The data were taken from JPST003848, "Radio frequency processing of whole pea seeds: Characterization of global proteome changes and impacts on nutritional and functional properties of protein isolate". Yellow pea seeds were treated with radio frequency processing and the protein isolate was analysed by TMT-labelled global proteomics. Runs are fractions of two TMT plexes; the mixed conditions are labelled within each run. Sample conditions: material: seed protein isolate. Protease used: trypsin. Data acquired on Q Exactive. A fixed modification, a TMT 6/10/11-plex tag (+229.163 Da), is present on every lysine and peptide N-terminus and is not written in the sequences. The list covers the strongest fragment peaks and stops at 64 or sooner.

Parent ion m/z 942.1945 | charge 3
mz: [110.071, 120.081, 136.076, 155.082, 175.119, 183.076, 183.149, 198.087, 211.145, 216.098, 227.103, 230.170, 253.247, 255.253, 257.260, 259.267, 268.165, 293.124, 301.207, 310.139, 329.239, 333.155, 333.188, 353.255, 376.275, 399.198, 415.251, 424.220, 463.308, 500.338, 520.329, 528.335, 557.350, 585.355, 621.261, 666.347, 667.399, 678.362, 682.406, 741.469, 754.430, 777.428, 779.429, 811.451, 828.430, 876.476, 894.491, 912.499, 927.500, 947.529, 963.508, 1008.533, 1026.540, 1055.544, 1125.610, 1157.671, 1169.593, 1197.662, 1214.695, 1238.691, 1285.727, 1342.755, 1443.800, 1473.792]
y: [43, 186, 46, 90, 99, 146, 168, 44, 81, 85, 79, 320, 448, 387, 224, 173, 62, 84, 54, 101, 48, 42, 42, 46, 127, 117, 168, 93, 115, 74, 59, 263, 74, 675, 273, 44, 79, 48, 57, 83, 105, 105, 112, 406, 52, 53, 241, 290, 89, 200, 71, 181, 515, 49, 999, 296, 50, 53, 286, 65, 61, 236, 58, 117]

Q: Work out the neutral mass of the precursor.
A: First m/z − 1.00728, then × 3: 2823.562 Da.

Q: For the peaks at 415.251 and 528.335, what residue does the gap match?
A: The step is 113.084; leucine or isoleucine (L/I) has residue mass 113.084 and matches it.

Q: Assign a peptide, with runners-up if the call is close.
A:
1) ANIGPETNVLIMGAGPIGLVTMLSAR (99%)

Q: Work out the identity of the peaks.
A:
155.08	GP internal
175.12	y1
183.15	PI-CO internal
198.09	TN-H2O internal
211.15	PI internal
216.10	TN internal
227.10	PE internal
230.17	whole tag
268.17	IGP internal
301.21	b1
333.19	y3
415.25	b2
500.34	a3
528.34	b3
585.36	b4
678.36	y6
682.41	b5
777.43	y7
811.45	b6
894.49	b7-H2O
912.50	b7
947.53	y9
1008.53	b8-H2O
1026.54	b8
1125.61	b9
1157.67	y11
1197.66	y12-NH3
1214.70	y12
1238.69	b10
1285.73	y13
1342.76	y14
1473.79	y15

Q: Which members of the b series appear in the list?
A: b1, b2, b3, b4, b5, b6, b7, b8, b9 and b10.

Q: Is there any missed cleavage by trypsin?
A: Zero missed sites.

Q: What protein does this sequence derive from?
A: Enoyl reductase (ER) domain-containing protein (KIW84_013055, A0A9D5BJB5, Pisum sativum), residues 175 to 200.